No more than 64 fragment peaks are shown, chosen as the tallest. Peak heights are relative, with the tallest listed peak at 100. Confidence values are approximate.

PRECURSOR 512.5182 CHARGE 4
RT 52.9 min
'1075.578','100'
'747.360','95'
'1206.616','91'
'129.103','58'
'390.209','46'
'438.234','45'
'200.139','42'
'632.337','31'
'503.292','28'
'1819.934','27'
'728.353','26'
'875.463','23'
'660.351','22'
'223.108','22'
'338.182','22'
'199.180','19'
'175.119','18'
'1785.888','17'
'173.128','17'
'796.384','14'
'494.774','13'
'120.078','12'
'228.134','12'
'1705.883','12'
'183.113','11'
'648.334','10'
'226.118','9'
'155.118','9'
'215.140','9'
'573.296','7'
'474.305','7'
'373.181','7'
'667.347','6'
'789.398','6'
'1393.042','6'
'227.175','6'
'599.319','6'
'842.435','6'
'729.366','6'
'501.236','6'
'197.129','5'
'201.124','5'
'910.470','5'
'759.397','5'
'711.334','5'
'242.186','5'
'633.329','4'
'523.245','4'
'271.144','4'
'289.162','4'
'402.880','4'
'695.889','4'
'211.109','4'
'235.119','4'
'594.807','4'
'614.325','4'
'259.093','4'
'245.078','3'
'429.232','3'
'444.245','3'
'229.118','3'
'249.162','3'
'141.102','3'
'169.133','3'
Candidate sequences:
#1 NLNKEELMSLKDEITNR	secure
Modifications: none | Precursor mass error: +1.0 ppm | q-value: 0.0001 | Organism: Plasmodium falciparum | Measured neutral mass: 2046.044 Da
Labelled peaks: [(1075.578, "y9+"), (747.360, "y6+"), (1206.616, "y10+"), (390.209, "y3+"), (438.234, "y7++"), (200.139, "a2+"), (632.337, "y5+"), (503.292, "y4+"), (1819.934, "y15+"), (728.353, "b6+"), (875.463, "y7+"), (660.351, "y11++"), (175.119, "y1+"), (173.128, "internal-SL-CO"), (494.774, "y8++"), (228.134, "b2+"), (1705.883, "y14+"), (183.113, "internal-SL-H2O"), (215.140, "internal-IT"), (373.181, "y3-NH3+"), (789.398, "y13++"), (599.319, "b5+"), (729.366, "y6-H2O+"), (197.129, "internal-IT-H2O"), (201.124, "internal-SL"), (910.470, "y15++"), (711.334, "b6-NH3+"), (242.186, "internal-LK"), (289.162, "y2+"), (402.880, "y10+++"), (211.109, "b2-NH3+"), (594.807, "y10-H2O++"), (614.325, "y5-H2O+"), (259.093, "internal-EE"), (245.078, "internal-DE"), (429.232, "y7-H2O++"), (444.245, "internal-SLKD")]

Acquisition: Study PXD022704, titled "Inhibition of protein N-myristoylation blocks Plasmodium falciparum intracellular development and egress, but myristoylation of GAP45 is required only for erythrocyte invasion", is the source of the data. The origin of the sample is Plasmodium falciparum 3D7. Recorded for this sample: strain: 3D7; material: schizont-stage parasites (saponin-lysed infected erythrocytes); treatment: vehicle (DMSO); time: 11 hours labelling, 34 to 45 hours post-invasion; medium: RPMI 1640 with Albumax II; extract: YnMyr-labelled proteins, neutravidin enriched. Digestion of the proteins employed trypsin. Which instrument? Q Exactive.